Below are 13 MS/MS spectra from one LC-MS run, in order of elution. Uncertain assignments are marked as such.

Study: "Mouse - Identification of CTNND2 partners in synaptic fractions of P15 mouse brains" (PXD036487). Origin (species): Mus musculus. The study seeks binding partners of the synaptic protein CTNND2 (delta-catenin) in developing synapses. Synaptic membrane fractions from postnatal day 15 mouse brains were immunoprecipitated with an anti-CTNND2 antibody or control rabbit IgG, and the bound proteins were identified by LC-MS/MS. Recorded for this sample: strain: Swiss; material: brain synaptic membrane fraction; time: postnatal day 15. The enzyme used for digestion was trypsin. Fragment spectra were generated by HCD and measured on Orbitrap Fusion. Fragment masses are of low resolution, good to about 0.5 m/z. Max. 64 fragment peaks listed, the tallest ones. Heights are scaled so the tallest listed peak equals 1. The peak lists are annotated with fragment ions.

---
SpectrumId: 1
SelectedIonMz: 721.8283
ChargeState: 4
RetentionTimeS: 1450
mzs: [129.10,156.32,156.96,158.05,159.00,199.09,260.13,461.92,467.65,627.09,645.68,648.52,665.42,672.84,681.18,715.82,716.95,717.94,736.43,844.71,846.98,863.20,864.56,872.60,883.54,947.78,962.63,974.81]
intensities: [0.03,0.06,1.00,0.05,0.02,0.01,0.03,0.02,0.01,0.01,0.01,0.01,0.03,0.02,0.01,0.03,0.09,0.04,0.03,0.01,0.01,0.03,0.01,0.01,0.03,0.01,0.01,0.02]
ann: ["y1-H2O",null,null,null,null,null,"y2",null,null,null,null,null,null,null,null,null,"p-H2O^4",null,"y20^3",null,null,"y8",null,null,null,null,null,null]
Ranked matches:
  QSEDTNPESKESDTKNEVNGTSEDIK isolated at M+3 (confidence 90%)

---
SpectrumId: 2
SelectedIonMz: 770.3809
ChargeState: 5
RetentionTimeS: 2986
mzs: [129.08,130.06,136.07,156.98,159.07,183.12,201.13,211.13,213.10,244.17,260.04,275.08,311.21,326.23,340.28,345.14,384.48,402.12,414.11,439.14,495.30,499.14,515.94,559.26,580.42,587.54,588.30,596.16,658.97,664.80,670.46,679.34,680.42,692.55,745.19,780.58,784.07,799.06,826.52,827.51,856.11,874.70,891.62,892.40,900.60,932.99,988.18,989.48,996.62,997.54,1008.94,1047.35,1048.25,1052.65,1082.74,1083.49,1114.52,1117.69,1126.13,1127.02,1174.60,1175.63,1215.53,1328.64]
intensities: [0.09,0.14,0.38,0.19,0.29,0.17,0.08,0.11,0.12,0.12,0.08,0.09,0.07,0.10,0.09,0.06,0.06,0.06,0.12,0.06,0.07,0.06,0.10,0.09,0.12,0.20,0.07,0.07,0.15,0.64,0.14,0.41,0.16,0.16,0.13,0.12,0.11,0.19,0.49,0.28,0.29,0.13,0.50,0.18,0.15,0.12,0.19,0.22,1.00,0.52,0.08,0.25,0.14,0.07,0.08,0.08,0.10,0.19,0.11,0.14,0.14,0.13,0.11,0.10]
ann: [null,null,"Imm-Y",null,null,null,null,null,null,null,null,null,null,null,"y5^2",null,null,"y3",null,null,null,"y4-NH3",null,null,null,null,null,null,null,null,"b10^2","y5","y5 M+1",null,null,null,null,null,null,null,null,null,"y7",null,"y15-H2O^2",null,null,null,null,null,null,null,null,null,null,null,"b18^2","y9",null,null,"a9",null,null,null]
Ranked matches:
  YLDYMQKIFHDLDMLTTVQEENEPVIYNRAR isolated at M+3 (confidence 90%)

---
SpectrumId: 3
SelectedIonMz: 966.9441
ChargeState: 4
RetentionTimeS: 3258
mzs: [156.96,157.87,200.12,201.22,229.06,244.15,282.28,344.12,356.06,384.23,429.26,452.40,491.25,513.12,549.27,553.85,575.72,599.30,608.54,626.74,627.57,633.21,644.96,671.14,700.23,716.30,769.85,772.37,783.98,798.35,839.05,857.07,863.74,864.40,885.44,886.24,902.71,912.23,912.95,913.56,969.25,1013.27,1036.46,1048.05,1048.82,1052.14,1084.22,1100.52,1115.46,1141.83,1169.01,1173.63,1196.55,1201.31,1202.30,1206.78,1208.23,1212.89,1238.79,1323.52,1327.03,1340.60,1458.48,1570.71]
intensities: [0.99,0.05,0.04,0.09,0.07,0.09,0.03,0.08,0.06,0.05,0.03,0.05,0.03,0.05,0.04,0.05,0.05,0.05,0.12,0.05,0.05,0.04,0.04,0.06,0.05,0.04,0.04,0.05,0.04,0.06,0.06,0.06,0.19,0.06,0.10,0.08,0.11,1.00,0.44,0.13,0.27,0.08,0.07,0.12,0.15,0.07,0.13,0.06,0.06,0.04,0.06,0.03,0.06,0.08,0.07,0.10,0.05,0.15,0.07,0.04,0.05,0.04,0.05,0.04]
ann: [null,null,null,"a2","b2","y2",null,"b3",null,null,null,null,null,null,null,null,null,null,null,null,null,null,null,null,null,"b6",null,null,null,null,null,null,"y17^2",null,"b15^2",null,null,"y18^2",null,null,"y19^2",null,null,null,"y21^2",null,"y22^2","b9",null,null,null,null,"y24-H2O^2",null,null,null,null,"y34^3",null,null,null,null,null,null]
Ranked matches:
  DLDENEVERPEEENASANPPSGIEEEAAEN[Deamidated]GVAKPK (confidence 30%)
  DLDENEVERPEEENASAN[Deamidated]PPSGIEEEAAENGVAKPK (confidence 30%)
  DLDENEVERPEEEN[Deamidated]ASANPPSGIEEEAAENGVAKPK (confidence 10%)
  other (confidence 30%)

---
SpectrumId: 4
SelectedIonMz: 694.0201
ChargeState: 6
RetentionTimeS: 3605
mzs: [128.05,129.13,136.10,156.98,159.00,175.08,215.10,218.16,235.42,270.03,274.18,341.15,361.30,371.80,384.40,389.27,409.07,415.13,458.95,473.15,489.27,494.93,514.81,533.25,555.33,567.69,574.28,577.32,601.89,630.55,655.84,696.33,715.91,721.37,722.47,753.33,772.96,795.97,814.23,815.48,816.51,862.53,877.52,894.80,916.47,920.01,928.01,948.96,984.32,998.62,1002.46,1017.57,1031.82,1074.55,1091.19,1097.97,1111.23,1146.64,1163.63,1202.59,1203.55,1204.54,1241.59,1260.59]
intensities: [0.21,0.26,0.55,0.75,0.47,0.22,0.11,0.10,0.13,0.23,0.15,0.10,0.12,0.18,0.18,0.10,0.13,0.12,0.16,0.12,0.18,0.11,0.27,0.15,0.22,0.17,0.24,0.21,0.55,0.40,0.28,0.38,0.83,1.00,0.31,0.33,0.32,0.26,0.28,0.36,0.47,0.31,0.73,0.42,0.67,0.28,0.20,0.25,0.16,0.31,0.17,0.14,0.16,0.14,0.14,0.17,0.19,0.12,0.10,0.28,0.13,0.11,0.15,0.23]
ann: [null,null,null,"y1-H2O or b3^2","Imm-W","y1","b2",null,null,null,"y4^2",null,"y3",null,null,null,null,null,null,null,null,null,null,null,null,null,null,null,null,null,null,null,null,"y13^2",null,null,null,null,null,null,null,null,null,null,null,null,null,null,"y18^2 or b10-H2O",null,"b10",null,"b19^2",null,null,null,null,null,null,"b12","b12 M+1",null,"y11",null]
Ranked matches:
  ITPSQTESGTSLGFLERTRELPEEGTVHTQVAGTWVSR isolated at M+2 (confidence 60%)
  other (confidence 40%)

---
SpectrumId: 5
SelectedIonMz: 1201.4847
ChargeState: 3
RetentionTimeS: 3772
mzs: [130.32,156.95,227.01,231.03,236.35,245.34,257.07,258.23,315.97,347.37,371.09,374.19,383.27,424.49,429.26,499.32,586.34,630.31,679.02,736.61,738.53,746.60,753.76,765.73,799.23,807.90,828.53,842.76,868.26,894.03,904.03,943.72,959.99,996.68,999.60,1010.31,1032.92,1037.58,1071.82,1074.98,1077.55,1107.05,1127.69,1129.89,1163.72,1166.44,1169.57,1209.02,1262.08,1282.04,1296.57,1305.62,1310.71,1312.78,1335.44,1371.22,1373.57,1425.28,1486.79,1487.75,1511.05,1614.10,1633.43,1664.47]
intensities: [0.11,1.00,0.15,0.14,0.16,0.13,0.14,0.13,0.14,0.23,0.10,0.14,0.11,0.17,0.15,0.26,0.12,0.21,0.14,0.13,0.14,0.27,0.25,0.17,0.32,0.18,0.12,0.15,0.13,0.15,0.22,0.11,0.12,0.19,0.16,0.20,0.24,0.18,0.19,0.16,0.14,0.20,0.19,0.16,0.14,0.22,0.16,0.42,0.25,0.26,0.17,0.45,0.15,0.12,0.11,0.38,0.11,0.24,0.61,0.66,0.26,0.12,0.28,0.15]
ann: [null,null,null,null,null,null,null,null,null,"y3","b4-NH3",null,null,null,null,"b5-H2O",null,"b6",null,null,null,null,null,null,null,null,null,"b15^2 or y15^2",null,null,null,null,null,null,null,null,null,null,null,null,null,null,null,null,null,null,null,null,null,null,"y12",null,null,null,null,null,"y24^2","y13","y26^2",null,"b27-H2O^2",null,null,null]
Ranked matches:
  MAGQEIPEEGREVEEFSEEEDADDSDDSEAEK isolated at M+1 (confidence 60%)
  other (confidence 40%)

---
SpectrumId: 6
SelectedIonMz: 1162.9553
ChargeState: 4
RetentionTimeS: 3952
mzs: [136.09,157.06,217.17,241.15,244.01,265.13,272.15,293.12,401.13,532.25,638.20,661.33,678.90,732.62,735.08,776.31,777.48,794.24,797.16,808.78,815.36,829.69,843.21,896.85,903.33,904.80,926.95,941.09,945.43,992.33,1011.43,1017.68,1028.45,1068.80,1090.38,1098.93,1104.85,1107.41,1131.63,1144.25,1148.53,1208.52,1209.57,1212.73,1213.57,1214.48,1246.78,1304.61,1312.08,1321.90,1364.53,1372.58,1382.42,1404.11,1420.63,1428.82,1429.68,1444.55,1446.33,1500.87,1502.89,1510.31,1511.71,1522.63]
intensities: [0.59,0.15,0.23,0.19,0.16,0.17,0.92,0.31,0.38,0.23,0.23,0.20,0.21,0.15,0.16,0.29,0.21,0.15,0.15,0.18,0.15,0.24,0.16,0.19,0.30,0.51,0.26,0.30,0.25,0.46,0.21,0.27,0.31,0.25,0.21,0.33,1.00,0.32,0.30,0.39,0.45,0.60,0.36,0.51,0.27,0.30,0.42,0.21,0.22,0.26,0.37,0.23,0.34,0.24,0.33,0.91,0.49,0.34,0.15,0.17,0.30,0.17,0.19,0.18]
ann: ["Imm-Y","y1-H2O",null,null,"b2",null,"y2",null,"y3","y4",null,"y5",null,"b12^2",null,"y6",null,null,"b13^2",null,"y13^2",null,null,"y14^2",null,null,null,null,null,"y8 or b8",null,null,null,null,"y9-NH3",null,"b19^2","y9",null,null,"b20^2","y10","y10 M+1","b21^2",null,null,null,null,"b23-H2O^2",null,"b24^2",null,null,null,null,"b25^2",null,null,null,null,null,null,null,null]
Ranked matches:
  KN[Deamidated]EEMEVMEVEDEGRSGEESESESEYEEYTDSEDEMEPR (confidence 80%)
  KNEEMEVMEVEDEGR[Deamidated]SGEESESESEYEEYTDSEDEMEPR (confidence 5%)
  other (confidence 15%)

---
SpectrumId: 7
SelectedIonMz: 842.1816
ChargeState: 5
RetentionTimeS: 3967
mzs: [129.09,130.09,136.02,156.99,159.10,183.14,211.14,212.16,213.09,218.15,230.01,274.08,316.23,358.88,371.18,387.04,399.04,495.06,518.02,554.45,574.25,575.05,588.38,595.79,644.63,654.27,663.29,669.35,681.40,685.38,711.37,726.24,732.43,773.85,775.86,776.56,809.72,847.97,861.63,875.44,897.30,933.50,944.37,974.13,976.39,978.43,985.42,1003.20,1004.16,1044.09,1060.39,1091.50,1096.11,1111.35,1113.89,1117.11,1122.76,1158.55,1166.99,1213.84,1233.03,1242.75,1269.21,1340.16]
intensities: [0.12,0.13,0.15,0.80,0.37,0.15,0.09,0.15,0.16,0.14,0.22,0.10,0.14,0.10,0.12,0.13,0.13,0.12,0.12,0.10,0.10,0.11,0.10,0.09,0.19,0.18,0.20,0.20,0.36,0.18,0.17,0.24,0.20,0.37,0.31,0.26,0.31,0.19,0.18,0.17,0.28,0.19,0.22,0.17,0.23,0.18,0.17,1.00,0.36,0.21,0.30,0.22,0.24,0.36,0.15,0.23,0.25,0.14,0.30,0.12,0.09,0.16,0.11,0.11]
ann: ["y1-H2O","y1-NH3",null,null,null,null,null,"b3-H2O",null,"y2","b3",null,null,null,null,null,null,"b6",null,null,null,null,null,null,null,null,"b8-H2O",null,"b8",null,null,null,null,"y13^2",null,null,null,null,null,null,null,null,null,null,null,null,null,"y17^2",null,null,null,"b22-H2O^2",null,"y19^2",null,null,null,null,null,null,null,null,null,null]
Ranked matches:
  ASAGHAVSITQDDGGADDWETDPDFVNDVSEKEQRWGAK isolated at M+3 (confidence 90%)

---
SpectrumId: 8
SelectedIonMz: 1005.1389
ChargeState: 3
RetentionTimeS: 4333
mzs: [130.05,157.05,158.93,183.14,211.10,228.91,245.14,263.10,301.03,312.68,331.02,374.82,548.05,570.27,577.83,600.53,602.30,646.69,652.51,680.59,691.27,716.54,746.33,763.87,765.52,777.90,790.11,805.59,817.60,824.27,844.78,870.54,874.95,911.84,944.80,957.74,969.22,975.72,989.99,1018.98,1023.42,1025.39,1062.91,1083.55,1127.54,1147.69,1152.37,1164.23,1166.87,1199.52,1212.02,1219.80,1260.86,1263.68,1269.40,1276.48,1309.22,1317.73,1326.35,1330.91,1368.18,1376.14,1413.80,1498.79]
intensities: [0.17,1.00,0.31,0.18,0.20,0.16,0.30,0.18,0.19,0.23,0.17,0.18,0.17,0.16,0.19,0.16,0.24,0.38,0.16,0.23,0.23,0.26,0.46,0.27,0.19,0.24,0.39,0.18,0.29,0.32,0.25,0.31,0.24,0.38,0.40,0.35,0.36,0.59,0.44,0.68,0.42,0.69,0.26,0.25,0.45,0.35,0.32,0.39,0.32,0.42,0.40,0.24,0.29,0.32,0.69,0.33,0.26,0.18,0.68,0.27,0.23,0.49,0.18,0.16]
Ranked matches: unknown

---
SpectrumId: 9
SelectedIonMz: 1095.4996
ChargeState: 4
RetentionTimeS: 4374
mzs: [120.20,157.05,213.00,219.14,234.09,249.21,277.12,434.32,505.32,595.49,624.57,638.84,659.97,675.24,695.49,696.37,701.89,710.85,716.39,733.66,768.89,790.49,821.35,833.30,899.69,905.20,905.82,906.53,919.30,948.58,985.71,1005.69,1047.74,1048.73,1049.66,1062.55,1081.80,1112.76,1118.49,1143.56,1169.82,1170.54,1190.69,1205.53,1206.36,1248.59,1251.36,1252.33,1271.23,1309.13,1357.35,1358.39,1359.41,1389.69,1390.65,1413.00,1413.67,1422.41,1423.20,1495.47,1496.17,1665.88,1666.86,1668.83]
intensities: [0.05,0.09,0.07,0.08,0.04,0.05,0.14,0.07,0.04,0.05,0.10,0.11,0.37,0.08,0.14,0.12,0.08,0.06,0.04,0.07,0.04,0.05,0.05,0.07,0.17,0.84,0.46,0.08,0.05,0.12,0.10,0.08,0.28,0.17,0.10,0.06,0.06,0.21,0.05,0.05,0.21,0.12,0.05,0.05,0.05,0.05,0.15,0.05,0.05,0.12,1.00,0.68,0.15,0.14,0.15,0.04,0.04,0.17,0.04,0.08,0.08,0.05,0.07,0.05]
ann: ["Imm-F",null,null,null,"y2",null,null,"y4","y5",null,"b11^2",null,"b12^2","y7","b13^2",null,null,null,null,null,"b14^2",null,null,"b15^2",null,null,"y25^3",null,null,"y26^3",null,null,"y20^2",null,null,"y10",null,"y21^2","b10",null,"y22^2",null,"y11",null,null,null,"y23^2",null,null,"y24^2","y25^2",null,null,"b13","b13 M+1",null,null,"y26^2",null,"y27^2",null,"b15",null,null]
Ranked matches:
  LSSDLTRETDEAAFEPDYN[Deamidated]ESDSESNVSVKEEEAVASISK (confidence 35%)
  LSSDLTRETDEAAFEPDYNESDSESNVSVKEEEAVASISK isolated at M+1 (confidence 25%)
  LSSDLTRETDEAAFEPDYNESDSESN[Deamidated]VSVKEEEAVASISK (confidence 25%)
  other (confidence 15%)

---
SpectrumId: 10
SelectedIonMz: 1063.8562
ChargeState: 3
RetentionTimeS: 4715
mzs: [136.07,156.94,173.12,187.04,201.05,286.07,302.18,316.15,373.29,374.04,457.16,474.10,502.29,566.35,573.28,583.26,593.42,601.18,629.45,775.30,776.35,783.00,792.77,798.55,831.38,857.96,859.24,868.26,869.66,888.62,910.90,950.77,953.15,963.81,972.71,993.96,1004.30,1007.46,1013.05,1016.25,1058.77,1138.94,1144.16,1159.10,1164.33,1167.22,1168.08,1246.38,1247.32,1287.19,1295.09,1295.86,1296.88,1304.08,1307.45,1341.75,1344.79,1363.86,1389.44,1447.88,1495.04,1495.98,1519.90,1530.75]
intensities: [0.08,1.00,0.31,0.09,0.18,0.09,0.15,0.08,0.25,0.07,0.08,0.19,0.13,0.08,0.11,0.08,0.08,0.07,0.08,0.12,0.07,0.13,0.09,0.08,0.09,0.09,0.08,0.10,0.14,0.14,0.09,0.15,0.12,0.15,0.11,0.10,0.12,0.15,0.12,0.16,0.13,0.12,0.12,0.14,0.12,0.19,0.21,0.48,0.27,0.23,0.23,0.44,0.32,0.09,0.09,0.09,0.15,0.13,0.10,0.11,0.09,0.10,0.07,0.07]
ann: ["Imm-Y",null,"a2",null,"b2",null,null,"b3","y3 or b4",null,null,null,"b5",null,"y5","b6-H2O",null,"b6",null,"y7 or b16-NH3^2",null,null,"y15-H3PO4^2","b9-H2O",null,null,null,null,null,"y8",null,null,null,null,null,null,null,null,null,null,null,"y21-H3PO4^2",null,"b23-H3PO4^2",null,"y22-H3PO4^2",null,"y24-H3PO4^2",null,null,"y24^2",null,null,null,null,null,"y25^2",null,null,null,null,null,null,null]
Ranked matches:
  SLDGEVGTGQYATTKGISQT[Phospho]NLITTVTPEK (confidence 40%)
  SLDGEVGTGQYATTKGIS[Phospho]QTNLITTVTPEK (confidence 35%)
  SLDGEVGTGQYATT[Phospho]KGISQTNLITTVTPEK (confidence 10%)
  SLDGEVGTGQYAT[Phospho]TKGISQTNLITTVTPEK (confidence 10%)

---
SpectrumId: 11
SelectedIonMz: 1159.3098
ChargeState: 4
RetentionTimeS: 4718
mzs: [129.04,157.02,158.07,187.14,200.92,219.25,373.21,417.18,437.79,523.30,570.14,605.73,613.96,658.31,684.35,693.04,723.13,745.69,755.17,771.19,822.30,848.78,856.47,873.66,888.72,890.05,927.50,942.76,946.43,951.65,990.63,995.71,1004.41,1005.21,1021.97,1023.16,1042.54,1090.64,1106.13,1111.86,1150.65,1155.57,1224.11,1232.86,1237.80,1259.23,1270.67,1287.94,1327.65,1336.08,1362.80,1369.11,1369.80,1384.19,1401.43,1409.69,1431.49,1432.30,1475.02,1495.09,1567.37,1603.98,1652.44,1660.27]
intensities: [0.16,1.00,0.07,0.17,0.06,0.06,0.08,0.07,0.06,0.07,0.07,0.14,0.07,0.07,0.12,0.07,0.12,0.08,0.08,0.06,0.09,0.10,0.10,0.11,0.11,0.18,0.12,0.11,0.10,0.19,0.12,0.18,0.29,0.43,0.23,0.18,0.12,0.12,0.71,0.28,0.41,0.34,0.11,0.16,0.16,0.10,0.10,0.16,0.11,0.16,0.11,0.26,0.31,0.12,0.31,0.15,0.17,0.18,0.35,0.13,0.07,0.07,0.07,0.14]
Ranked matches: none found

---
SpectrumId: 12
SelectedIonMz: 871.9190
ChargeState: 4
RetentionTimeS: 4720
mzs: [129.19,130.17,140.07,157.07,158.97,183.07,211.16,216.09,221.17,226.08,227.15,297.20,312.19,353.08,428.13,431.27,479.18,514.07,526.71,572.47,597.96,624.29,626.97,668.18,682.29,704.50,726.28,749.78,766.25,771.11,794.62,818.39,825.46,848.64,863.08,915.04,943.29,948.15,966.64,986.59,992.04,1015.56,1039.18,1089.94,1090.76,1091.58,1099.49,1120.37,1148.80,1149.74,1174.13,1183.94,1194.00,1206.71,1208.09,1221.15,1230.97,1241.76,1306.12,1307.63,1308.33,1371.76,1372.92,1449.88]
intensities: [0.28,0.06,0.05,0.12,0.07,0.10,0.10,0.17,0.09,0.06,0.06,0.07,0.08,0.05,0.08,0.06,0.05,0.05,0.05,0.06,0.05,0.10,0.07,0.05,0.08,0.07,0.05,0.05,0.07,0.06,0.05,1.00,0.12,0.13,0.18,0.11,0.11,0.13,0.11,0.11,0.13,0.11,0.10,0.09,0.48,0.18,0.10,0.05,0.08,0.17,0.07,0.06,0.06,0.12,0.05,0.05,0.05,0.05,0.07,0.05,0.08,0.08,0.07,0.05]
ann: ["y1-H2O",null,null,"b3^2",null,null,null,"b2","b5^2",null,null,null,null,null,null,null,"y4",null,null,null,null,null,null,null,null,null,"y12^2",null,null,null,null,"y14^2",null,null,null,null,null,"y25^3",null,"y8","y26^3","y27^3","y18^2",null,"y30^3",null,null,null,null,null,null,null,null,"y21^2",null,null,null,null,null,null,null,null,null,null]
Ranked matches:
  SKPGAAMVEMADGYAVDRAITHLNNN[Deamidated]FMFGQK (confidence 30%)
  SKPGAAMVEMADGYAVDRAITHLNN[Deamidated]NFMFGQK (confidence 30%)
  SKPGAAMVEMADGYAVDRAITHLN[Deamidated]NNFMFGQK (confidence 10%)
  SKPGAAMVEMADGYAVDRAITHLNNNFMFGQK isolated at M+1 (confidence 10%)
  other (confidence 20%)

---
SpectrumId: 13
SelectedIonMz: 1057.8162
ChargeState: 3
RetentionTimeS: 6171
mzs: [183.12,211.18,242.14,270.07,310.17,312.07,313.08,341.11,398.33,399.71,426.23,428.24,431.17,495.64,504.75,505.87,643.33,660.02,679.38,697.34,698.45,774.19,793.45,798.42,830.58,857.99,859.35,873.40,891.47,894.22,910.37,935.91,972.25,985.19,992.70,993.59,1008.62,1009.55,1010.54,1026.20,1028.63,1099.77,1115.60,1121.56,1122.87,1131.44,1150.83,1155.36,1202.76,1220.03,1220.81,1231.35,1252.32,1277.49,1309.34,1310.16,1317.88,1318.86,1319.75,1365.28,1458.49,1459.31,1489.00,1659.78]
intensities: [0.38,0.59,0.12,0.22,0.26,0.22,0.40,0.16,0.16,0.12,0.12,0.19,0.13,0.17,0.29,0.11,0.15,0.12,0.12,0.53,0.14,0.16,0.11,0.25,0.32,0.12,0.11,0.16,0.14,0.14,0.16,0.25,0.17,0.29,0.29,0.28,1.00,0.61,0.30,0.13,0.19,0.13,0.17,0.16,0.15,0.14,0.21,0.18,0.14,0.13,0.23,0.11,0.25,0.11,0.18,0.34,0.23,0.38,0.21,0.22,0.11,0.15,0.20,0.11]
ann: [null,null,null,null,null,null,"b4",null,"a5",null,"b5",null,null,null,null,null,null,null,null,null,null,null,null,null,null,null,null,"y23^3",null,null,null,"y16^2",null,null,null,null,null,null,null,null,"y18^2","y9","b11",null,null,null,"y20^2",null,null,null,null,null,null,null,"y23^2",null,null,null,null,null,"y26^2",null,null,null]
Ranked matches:
  AALGLQDSDDEDAAVDIDEQIESM[Oxidation]FNSKK isolated at M+1 (confidence 35%)
  AALGLQDSDDEDAAVDIDEQIESM[Oxidation]FN[Deamidated]SKK (confidence 15%)
  AALGLQDSDDEDAAVDIDEQ[Deamidated]IESM[Oxidation]FNSKK (confidence 5%)
  other (confidence 45%)